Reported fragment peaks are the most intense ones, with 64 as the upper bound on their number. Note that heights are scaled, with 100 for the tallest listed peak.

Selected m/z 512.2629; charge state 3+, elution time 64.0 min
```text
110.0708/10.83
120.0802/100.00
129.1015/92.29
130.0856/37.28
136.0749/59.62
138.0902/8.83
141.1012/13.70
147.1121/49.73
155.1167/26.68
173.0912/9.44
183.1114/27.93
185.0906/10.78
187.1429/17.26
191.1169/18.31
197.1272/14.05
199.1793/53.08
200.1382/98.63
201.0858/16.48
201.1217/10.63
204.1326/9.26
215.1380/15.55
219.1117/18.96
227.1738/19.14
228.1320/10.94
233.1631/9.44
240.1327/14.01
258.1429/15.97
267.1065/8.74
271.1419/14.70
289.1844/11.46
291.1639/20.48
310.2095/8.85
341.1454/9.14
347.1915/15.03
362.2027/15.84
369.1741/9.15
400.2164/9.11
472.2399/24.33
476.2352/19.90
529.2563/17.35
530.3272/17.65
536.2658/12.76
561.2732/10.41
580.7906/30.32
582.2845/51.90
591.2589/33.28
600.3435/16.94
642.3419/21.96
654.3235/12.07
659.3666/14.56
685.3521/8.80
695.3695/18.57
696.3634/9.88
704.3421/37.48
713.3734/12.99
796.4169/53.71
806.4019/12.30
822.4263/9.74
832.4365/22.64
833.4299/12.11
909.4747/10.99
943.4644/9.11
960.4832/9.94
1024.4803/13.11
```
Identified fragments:
147.11 y1
347.19 y3
476.24 y4
591.26 y5
704.34 y6
832.44 y7
580.79 y10(2+)
654.32 y11(2+)
228.13 b2
129.10 y1-H2O
130.09 y1-NH3
258.14 y2-H2O
943.46 y8-NH3
472.24 y8-NH3(2+)
536.27 y9-H2O(2+)
200.14 a2
120.08 Imm-F
Peptide: NLFAEQKIDEAEK
Confidence: almost certain
Competing matches: none found
Chemical formula: C67H107N17O24 | Monoisotopic mass: 1533.7675 Da | Matched intensity: 43% | Bond coverage: 8 of 12 | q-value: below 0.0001 | Protein: LRPPRC (MEDL_43262, A0A8S3TFV0) | Taxon: Mytilus edulis

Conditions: The sample derives from Mytilus edulis. Protein cleavage by trypsin. The experiment used Q Exactive as its mass spectrometer.